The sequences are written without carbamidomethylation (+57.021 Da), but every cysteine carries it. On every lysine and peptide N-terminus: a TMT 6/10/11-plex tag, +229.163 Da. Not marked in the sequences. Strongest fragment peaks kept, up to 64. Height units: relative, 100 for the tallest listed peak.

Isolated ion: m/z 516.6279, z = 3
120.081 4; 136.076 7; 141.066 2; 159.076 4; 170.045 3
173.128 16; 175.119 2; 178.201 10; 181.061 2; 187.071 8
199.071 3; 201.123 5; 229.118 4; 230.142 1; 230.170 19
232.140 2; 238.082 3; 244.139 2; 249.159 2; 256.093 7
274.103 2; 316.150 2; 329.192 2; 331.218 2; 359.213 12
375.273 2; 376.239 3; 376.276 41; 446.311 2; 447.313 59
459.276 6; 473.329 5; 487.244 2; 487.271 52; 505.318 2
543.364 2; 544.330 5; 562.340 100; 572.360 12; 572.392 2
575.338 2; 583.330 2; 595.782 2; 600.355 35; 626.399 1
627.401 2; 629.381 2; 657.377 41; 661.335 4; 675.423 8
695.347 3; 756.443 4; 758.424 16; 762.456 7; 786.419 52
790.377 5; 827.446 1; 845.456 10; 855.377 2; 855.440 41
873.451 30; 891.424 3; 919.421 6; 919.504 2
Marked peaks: 376.276 is y1, 447.313 is y2, 562.340 is y3, 675.423 is y4, 762.456 is y5, 359.213 is b1, 487.271 is b2, 600.355 is b3, 657.377 is b4, 786.419 is b5, 873.451 is b6, 544.330 is y3-H2O, 583.330 is b3-NH3, 855.440 is b6-H2O, 331.218 is a1, 459.276 is a2, 572.360 is a3, 629.381 is a4, 758.424 is a5, 845.456 is a6, 159.076 is int(GE-CO), 173.128 is int(SI-CO), 187.071 is int(GE), 201.123 is int(SI), 229.118 is int(ID), 256.093 is int(GES-H2O), 274.103 is int(GES), 316.150 is int(SID), 230.170 is tag ion
Ranking:
1. EQLGESIDAK	0.99
Modifications: only the fixed ones
Molecular formula: C61[13C]8H116N14[15N]2O23
Calculated monoisotopic mass: 1546.8608 Da
Mass error: +0.7 ppm
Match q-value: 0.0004
Taxon: Mus musculus
Observed mass: 1546.862 Da
Order not fixed by the main ion series: none

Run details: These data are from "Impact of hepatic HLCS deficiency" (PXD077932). The origin of the sample is Mus musculus. The sample: run type: fraction series; material: liver; genotype: Hlcs floxed; time: 24 h fasted; tmt mix: eGFP-injected control and iCre-injected Hlcs liver knockout; fraction: 19. Proteolytic enzyme: trypsin. Mass spectrometer Orbitrap Fusion Lumos, fragmentation HCD.